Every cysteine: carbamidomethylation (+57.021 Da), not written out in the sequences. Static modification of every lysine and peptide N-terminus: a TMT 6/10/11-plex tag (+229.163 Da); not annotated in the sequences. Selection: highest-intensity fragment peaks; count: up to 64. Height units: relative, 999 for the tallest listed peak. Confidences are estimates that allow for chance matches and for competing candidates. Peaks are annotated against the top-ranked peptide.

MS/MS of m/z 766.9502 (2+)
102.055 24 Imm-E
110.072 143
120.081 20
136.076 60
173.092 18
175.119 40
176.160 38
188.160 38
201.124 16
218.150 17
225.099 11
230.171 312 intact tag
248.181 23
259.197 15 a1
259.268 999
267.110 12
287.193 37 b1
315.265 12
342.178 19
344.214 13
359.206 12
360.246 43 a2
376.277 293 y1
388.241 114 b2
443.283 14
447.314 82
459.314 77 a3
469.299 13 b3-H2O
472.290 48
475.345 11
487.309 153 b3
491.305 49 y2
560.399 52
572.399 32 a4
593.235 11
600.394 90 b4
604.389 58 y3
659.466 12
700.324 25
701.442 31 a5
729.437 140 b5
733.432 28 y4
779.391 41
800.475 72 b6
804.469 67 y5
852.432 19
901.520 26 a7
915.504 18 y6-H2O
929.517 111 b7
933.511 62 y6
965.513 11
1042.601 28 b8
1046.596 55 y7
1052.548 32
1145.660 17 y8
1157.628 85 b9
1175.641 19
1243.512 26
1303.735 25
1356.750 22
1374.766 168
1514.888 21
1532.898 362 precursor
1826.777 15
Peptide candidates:
- GTVIEAELDK: 99%
Mods: only the fixed ones; Mass error: -0.3 ppm; Explained intensity: 53%; Cleavages seen: 9 of 9; Protein match: Translation initiation factor IF-2 (infB, P17889); Protein positions: 395-404; Organism: Bacillus subtilis; Residues the ladder does not order: none

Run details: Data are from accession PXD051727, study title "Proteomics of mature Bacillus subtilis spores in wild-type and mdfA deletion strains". Source species: Bacillus subtilis PY79. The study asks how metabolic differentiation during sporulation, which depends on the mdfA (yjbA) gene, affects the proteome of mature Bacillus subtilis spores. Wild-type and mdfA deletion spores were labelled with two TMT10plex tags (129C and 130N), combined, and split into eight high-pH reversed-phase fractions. Enzyme used for proteolysis: trypsin. Mass spectrometer used: Orbitrap Fusion.